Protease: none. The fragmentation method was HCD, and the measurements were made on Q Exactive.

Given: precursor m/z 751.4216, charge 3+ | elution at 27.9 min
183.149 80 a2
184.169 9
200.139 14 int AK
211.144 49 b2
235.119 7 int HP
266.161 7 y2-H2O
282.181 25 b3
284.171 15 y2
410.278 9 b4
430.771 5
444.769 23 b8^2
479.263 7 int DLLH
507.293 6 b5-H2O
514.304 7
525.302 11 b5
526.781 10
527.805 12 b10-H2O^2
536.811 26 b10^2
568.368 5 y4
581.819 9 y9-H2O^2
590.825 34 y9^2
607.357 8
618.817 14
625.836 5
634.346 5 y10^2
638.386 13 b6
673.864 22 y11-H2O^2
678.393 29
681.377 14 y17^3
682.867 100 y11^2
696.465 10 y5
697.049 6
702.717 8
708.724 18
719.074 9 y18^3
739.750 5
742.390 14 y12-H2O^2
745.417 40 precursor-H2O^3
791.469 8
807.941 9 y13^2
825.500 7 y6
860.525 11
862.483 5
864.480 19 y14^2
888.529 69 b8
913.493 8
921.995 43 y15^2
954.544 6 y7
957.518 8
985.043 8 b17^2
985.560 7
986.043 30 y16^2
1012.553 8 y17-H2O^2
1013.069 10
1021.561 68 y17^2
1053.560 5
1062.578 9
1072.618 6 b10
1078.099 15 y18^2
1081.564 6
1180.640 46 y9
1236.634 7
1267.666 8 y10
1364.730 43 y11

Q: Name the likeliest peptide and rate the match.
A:
1. PLAKDLLHPSPEEEKRKHK	almost certain